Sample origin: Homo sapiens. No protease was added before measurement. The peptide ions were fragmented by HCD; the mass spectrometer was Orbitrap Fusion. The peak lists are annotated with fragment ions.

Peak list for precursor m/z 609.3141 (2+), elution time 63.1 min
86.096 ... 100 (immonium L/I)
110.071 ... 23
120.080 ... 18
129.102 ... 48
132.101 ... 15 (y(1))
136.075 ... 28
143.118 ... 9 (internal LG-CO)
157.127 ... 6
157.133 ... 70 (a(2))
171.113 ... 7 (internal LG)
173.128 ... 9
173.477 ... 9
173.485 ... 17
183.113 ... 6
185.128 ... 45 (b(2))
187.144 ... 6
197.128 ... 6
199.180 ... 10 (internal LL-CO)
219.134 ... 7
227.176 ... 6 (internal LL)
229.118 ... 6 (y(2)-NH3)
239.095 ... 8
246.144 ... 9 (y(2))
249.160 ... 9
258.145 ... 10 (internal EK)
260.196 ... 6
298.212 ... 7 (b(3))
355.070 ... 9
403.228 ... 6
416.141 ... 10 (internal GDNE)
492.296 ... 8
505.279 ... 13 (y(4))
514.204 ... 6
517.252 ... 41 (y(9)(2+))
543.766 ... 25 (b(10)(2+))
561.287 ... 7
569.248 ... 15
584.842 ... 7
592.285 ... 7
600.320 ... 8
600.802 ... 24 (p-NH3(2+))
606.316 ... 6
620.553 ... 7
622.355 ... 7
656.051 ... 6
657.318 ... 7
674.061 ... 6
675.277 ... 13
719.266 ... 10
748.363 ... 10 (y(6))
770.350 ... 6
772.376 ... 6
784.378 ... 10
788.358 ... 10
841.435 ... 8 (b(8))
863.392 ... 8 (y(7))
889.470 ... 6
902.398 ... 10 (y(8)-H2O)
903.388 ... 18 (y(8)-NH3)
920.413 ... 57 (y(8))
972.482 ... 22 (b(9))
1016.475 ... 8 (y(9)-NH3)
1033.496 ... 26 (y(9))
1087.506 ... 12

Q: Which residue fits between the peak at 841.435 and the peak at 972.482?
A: The gap equals 131.047 and corresponds to methionine (M), which has a residue mass of 131.040.

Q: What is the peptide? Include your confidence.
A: ALLGDNEKMNL
Probability correct: 99%